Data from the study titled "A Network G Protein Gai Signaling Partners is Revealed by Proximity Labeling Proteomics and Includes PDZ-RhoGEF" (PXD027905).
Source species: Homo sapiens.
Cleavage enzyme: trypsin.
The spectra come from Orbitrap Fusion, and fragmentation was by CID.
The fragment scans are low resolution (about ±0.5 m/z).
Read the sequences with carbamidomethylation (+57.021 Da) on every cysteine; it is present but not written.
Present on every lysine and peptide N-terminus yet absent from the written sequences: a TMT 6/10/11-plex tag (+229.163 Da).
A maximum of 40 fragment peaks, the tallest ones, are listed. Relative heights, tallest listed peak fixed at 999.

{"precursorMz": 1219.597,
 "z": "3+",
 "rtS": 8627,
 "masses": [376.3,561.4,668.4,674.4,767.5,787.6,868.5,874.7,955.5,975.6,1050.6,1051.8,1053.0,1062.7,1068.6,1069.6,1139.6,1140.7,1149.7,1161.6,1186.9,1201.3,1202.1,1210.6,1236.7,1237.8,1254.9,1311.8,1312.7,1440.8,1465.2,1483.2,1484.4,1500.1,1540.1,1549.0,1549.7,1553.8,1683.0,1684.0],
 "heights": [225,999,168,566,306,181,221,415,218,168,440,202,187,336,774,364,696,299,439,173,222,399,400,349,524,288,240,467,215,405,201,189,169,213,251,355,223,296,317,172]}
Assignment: FAGYVTSIAATELEDDDDDYSSSTSLLGQK (confident, 99%)
Elemental formula: C153[13C]8H248N34[15N]2O60
Share of listed intensity explained: 82%
Cleavages seen: 19 of 29
Protein match: Splicing factor 3B subunit 1 (SF3B1, O75533)
Location: 51-80
Taxon: Homo sapiens
Residues the ladder does not order: F1-Y4, A10-T11, D15-Y20, G28-Q29
Matched peaks: 561.4 [y3], 1068.6 [b8], 1139.6 [b9], 674.4 [y4], 1236.7 [y10], 1311.8 [b11], 1050.6 [b8-H2O], 1149.7 [y9], 874.7 [y6], 1440.8 [b12], 1202.1 [b20-H2O++], 1069.6 [b8 13C], 1549.0 [b27++], 1062.7 [y8], 1683.0 [b14], 767.5 [b5], 1140.7 [b9 13C], 1553.8 [b13], 1237.8 [y10 13C], 1254.9 [b21++], 376.3 [y1], 868.5 [b6], 955.5 [b7], 1312.7 [b11 13C], 1051.8 [b8-H2O 13C], 1483.2 [b26-H2O++], 787.6 [y5], 1684.0 [b14 13C], 975.6 [y7], 668.4 [b4]